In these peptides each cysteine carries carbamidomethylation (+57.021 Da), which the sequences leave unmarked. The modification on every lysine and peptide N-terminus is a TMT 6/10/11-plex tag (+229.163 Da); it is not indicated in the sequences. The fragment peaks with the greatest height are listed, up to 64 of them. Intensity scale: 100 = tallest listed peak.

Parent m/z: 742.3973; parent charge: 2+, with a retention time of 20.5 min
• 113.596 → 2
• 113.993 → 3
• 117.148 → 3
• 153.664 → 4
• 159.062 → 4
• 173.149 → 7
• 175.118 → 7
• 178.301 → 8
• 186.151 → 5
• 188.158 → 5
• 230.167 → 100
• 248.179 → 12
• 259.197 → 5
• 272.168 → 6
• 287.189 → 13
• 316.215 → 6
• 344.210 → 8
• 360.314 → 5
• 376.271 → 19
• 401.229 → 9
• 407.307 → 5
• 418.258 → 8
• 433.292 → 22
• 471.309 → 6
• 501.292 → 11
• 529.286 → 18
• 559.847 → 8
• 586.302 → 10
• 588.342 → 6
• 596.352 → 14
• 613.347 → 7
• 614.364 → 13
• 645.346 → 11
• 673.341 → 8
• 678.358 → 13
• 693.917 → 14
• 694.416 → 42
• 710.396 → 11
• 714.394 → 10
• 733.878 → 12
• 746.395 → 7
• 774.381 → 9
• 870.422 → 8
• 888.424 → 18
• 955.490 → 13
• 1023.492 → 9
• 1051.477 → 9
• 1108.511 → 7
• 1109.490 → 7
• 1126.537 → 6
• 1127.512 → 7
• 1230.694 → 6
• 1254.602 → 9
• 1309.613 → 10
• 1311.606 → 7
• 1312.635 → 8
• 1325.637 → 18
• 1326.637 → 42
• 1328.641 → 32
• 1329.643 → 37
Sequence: GGGQGSTNYGK
Match confidence: firm, 99%
PTMs: only the fixed ones | Chemical formula: C57[13C]8H104N16[15N]2O21 | Calculated mass: 1482.7833 Da | Cleavages seen: 10 of 10 | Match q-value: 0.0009 | Cleavage: one end was not made by the enzyme
Peak assignments:
  230.167 cleaved tag
  259.197 a1
  287.189 b1
  316.215 a2
  344.210 b2
  376.271 y1
  401.229 b3
  433.292 y2
  501.292 a4
  529.286 b4
  586.302 b5
  596.352 y3
  645.346 a6
  673.341 b6
  710.396 y4
  733.878 p-NH3(2+)
  774.381 b7
  870.422 b8-H2O
  888.424 b8
  955.490 y7
  1023.492 a9
  1051.477 b9
  1108.511 b10

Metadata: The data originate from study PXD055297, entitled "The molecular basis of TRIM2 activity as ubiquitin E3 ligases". The study covers Homo sapiens and Mus musculus. Lysis, reduction/alkylation, SP3 trypsin digestion, TMT isobaric labelling, pooling, offline high pH reversed-phase fractionation; nanoLC C18 with DDA on Orbitrap Fusion Lumos, positive mode. Conditions of this sample: method: TMT isobaric labelling, high pH reversed-phase fractionation, nanoLC-MS/MS DDA; fraction: fraction 10. The digesting enzyme was trypsin. Frag. method: HCD.